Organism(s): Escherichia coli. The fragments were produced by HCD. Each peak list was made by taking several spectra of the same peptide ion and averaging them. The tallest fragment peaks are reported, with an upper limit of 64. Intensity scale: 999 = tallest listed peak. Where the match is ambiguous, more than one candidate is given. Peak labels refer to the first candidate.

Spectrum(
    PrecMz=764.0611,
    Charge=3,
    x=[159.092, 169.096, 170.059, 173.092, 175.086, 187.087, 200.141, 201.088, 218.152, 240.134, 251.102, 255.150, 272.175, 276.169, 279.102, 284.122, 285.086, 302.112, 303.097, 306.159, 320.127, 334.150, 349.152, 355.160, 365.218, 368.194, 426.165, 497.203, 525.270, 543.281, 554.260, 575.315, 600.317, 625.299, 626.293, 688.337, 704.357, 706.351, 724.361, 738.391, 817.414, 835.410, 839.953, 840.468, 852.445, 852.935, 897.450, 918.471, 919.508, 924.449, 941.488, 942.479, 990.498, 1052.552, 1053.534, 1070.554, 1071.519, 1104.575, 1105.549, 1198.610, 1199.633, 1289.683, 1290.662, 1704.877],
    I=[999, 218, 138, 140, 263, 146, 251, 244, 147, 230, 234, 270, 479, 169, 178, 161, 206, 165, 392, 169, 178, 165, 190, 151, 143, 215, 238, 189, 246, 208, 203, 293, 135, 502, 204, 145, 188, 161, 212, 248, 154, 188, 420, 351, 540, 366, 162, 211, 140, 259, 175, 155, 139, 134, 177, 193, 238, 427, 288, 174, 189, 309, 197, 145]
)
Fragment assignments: 276.169: y2 +TR, 575.315: y5 +GIE, 704.357: y6 +E, 918.471: y8 +TL, 1104.575: y9 +W, 1289.683: y11 +GK, 738.391: y13^2 +SV, 852.445: y15^2 +PM, 1052.552: y18^2 +LTW, 272.175: a2, 600.317: int PMSVGK, 159.092: Imm-W, 852.935: y15^2 M+1
Best candidate: WLTWPMSVGKWTLEGIETR
Conf.: high, 99%
Alternative assignments: none close
Formula: C107H160N26O28S
Monoisotopic mass: 2289.1616 Da
Intensity explained: 30%
Backbone bonds with an ion: 9 of 18
Protein: Intermembrane phospholipid transport system lipoprotein MlaA (mlaA, P76506)
Species: Escherichia coli
Residues the ladder does not order: L2-W4, P5-M6, S7-V8, G9-K10, T12-L13, G15-E17, T18-R19